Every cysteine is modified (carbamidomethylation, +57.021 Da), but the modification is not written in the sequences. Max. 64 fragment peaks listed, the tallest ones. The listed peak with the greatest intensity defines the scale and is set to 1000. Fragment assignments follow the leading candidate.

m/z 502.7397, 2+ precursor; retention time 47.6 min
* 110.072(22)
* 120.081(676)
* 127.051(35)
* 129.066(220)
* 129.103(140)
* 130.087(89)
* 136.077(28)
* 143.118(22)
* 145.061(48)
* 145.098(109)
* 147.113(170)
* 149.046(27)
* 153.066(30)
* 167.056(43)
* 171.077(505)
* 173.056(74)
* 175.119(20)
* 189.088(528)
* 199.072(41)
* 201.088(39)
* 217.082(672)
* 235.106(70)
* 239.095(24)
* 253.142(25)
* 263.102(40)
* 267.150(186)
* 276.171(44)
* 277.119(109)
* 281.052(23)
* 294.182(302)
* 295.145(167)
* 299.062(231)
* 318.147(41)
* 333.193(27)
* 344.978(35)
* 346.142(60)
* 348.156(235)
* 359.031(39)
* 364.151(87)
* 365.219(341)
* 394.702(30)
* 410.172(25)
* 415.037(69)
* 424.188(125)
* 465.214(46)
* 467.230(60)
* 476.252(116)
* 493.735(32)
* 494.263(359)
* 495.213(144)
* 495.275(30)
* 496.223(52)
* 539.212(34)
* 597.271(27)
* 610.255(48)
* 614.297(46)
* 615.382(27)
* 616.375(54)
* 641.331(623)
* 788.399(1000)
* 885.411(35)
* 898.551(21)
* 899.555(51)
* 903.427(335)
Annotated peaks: imm F at 120.081, y1-H2O at 129.103, y1-NH3 at 130.087, y1 at 147.113, a2 at 189.088, b2-H2O at 199.072, internal EA at 201.088, b2 at 217.082, internal DF-CO at 235.106, internal DF at 263.102, internal FF-CO at 267.150, y2-H2O at 276.171, internal FE at 277.119, y2 at 294.182, internal FF at 295.145, b3-H2O at 346.142, internal FEA at 348.156, b3 at 364.151, y3 at 365.219, y6²⁺ at 394.702, internal DFF at 410.172, internal FFE at 424.188, y4-H2O at 476.252, p-H2O²⁺ at 493.735, y4 at 494.263, internal DFFE at 539.212, y5 at 641.331, y6 at 788.399, y7-H2O at 885.411, y7 at 903.427
Best candidate: TDFFEAFK, confident
Modified residues: none
Formula: C49H65N9O14
Intensity explained: 74%
Bonds covered: 7 of 7
Protein: COP9 signalosome complex subunit 2 (COPS2, P61201)
Location: 256-263
Observed mass: 1003.465 Da
Residues whose order the peaks leave open: none

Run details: The sample derives from Homo sapiens. For these spectra the fragmentation method was HCD.